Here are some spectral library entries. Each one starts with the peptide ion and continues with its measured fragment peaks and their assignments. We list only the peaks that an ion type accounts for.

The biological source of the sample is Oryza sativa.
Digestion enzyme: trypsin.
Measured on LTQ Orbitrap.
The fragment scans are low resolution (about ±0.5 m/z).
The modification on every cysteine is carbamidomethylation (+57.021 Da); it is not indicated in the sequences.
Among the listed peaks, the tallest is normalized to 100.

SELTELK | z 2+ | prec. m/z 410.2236
189.11	18	a2
199.07	2	b2-H2O
217.06	39	b2
242.28	2	y2-H2O
260.20	5	y2
330.10	5	b3
389.21	2	y3
401.18	20	p-H2O++
490.24	20	y4
560.18	5	b5
603.26	100	y5
673.21	4	b6
Reliability: 99%